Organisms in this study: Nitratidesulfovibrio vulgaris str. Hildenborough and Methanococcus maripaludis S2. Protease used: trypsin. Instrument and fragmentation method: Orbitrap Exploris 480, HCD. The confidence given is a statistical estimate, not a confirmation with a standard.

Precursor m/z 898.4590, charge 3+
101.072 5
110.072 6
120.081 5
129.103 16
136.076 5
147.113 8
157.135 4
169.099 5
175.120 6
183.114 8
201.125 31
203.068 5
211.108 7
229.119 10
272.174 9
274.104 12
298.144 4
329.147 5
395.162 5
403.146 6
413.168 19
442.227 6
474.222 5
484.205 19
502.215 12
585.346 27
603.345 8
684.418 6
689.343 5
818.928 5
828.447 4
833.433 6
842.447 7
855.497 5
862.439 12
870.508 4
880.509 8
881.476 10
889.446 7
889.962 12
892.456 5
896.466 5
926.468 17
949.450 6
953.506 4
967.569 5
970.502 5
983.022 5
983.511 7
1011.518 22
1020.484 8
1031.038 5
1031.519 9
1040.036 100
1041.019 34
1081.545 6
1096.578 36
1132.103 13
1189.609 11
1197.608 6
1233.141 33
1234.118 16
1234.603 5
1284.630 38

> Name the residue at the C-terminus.
Lysine, symbol K.

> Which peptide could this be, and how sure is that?
EVSDAIGGIQSGTRESFEQVQQTVK
P(correct): 99%
Competing matches: none in contention

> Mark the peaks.
147.113 (y1), 603.345 (y5), 818.928 (y14^2), 862.439 (y15^2), 926.468 (y16^2), 983.022 (y17^2), 1011.518 (y18^2), 1040.036 (y19^2), 1096.578 (y20^2), 1132.103 (y21^2), 1189.609 (y22^2), 1233.141 (y23^2), 229.119 (b2), 502.215 (b5), 842.447 (b9), 970.502 (b10), 129.103 (y1-H2O), 585.346 (y5-H2O), 684.418 (y6-H2O), 1031.038 (y19-H2O^2), 1031.519 (y19-NH3^2), 211.108 (b2-H2O), 298.144 (b3-H2O), 413.168 (b4-H2O), 484.205 (b5-H2O), 201.125 (a2), 474.222 (a5), 892.456 (p-H2O^3), 203.068 (internal SD), 274.104 (internal SDA), 101.072 (Q immonium), 120.081 (F immonium)

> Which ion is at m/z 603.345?
Peak at m/z 603.345, assigned y5: the last 5 residues (QQTVK), charge 1+.

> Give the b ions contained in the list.
b2, b5, b9 and b10.

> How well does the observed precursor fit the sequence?
Compared with the calculated m/z (898.4507), the error amounts to +9.2 ppm.